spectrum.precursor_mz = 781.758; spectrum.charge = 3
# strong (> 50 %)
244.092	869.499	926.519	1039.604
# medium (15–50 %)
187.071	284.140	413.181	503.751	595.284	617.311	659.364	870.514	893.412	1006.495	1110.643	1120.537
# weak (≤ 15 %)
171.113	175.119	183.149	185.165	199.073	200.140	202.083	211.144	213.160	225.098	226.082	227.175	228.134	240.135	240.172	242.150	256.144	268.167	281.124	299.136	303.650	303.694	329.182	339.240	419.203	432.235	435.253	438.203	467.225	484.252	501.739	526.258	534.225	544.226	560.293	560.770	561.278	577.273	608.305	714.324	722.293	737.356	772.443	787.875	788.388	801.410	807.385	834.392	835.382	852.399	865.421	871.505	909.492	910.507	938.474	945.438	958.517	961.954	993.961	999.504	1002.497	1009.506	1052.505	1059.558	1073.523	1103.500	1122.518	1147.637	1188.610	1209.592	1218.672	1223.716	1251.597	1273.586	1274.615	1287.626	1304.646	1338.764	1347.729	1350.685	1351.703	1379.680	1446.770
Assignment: HSLEQPSNLNIAIGPLVQAWR, 99%
Molecular formula: C105H167N31O30 | Calculated mass: 2342.2495 Da | Intensity explained: 59% | Bond coverage: 15 of 20 | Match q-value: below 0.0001 | Protein match: FAD:protein FMN transferase (IGS65_002805, A0AAX1K3V2) | Protein positions: 78-98 | Observed mass: 2342.252 Da | Order taken from the database: H1-S2, L3-E4, P6-N8, A19-W20
Annotated peaks:
y8: 926.519
y7: 869.499
y9: 1039.604
b5: 595.284
b10: 1120.537
y10: 1110.643
b8: 893.412
b9(2+): 503.751
b11(2+): 617.311
y5: 659.364
b9: 1006.495
internal PL-28: 183.149
y4: 560.293
internal NL: 228.134
y1: 175.119
internal PL: 211.144
b4: 467.225
b2: 225.098
internal NL-28: 200.140
internal PSNLN: 526.258
y7(2+): 435.253
internal IG: 171.113
b10(2+): 560.770
internal LV: 213.160
a8: 865.421
b5-18: 577.273
b12-17: 1287.626
y8-17: 909.492
y11: 1223.716
y3: 432.235
y6: 772.443
b8-18(2+): 438.203
internal IGP: 268.167
internal LV-28: 185.165
internal AIG: 242.150
internal PSN: 299.136
b11-18(2+): 608.305
internal PSN-18: 281.124
internal SN: 202.083

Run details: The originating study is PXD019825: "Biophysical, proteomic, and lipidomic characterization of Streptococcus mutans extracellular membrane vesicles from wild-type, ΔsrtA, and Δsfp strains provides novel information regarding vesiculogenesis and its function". Species of origin: Streptococcus mutans serotype C. Experimental condition: material: cytoplasmic membrane; medium: Terleckyj defined medium; genotype: wild type. Protein digestion was performed with trypsin. The instrument was Q Exactive HF.